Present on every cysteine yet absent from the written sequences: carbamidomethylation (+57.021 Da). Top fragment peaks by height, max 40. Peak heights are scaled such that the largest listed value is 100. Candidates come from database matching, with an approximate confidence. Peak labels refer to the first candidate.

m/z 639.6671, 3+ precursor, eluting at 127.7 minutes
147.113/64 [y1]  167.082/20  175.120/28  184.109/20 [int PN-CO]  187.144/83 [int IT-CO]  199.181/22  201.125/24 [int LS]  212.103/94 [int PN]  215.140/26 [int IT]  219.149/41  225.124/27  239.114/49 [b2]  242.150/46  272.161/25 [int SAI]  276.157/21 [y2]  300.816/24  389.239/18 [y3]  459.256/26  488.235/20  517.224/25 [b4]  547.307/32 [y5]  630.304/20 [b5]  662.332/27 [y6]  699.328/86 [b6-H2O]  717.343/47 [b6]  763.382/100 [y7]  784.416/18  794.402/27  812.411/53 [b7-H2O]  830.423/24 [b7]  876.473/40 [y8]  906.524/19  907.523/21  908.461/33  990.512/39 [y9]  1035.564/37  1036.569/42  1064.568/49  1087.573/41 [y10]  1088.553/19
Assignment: HTFMLSLPNITDSAIEK, probability 0.99
Modified residues: none | Elemental formula: C85H137N21O27S | Calculated monoisotopic mass: 1915.9713 Da | Precursor error: +4.2 ppm | Share of listed intensity explained: 65% | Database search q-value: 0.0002 | Protein: Interferon-gamma-inducible GTPase Ifgga1 protein (RGD1309362, Q4V797) | Position in protein: 256-272 | Taxon: Rattus norvegicus | Neutral mass: 1915.979 Da | Residues the ladder does not order: H1-T2, F3-M4, S13-A14

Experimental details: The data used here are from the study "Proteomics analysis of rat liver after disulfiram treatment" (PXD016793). The origin of the sample is Rattus norvegicus. The sample: strain: Sprague-Dawley; material: liver; treatment: none (standard diet alone); dose: 0 mg/kg body weight; medium: standard diet; time: 12 weeks. The proteins underwent trypsin digestion. Tandem mass spectra were obtained on Q Exactive by means of HCD fragmentation.